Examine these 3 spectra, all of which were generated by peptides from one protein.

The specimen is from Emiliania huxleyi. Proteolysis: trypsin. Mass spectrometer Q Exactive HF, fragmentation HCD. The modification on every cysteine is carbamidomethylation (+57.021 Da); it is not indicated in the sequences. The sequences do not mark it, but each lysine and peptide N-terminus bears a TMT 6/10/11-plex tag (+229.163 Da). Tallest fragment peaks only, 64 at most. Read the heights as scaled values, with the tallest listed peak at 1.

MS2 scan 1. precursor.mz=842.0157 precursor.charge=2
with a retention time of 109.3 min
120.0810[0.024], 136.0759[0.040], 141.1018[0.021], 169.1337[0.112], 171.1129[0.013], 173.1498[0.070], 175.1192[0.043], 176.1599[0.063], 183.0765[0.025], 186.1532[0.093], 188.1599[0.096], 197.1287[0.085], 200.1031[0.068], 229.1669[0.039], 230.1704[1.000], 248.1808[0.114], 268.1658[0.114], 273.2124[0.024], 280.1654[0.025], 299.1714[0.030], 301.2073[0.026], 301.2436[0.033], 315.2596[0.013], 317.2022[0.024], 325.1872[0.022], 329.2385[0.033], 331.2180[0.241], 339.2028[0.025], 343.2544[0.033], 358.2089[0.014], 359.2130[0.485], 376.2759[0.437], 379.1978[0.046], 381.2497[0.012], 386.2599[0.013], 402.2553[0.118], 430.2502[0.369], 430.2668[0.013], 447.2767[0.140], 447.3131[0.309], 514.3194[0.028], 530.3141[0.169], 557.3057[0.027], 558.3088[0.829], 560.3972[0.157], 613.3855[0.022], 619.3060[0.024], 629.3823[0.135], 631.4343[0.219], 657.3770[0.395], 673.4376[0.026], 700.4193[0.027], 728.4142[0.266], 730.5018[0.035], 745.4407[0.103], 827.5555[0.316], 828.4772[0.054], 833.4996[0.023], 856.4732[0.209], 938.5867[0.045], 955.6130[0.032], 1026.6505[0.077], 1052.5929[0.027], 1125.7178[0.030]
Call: EAQVAQPVALAK - secure
Peak annotations: tag ion (230.1704), b3 (558.3088), b1 (359.2130), y1 (376.2759), b4 (657.3770), b2 (430.2502), y6 (827.5555), y2 (447.3131), b5 (728.4142), a1 (331.2180), y4 (631.4343), b6 (856.4732), a3 (530.3141), y3 (560.3972), a4 (629.3823), a2 (402.2553), int(PVA) (268.1658), int(PV-CO) (169.1337), int(PV) (197.1287), y8 (1026.6505), int(AQ) (200.1031), a6 (828.4772), y7-NH3 (938.5867), y5 (730.5018), y7 (955.6130), int(AQV) (299.1714), y9 (1125.7178), b8 (1052.5929), a5 (700.4193), parent-NH3^2+ (833.4996), int(QPV) (325.1872), int(VA) (171.1129), int(PVAL) (381.2497)

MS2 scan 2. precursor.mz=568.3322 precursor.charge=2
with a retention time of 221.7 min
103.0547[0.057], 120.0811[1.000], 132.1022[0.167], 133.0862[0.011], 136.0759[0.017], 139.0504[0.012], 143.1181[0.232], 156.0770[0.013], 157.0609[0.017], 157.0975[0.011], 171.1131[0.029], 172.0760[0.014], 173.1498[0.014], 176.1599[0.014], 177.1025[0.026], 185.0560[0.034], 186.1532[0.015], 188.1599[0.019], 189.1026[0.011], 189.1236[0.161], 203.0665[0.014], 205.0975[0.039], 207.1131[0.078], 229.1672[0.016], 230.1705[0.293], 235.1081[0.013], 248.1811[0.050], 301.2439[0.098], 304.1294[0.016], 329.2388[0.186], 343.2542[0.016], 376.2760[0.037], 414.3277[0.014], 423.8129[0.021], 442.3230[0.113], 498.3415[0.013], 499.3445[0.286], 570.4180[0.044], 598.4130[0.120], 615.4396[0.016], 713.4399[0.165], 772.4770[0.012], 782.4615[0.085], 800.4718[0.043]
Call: VLGVDSFGL - secure
Peak annotations: Imm-F (120.0811), tag ion (230.1705), b3 (499.3445), b1 (329.2388), y1 (132.1022), b5 (713.4399), y2 (189.1236), b4 (598.4130), b2 (442.3230), a1 (301.2439), b6-H2O (782.4615), int(SF-CO) (207.1131), a4 (570.4180), b6 (800.4718), int(FG) (205.0975), int(DS-H2O) (185.0560), y2-H2O (171.1131), int(FG-CO) (177.1025), a2 (414.3277), int(DS) (203.0665), int(SF) (235.1081), a6 (772.4770), int(GV) (157.0975)

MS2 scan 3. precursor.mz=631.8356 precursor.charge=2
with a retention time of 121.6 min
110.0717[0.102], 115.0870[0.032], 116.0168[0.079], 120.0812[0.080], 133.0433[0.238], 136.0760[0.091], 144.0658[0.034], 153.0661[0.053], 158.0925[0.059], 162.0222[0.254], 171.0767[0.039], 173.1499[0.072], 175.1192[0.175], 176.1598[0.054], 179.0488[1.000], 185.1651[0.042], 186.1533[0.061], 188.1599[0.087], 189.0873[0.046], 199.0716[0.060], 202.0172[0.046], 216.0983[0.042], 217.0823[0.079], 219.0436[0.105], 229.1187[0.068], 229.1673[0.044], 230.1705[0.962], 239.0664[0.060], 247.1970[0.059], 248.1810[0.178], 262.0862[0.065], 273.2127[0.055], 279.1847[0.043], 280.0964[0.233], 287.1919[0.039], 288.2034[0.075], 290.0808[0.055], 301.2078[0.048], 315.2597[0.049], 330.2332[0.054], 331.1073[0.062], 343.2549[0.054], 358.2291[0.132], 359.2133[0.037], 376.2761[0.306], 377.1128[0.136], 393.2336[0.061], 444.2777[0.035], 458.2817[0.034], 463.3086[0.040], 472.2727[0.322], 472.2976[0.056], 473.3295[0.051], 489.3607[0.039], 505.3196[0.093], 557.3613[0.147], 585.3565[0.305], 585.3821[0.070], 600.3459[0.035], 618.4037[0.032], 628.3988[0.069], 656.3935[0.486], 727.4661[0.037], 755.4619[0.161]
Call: QNLAVIDTC - secure
Peak annotations: y1 (179.0488), tag ion (230.1705), b4 (656.3935), b2 (472.2727), b3 (585.3565), Imm-C(cam) (133.0433), y2 (280.0964), b5 (755.4619), a3 (557.3613), y3-H2O (377.1128), b1 (358.2291), a4 (628.3988), y2-H2O (262.0862), a1 (330.2332), a5 (727.4661), a2 (444.2777)

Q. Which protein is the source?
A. Transketolase (EMIHUDRAFT_437959, R1DMT8).

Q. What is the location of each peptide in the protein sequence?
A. EAQVAQPVALAK (33-44), QNLAVIDTC (558-566), VLGVDSFGL (663-671).

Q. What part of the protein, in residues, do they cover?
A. Of the 694 residues in the protein, the peptides cover 30, or 4%.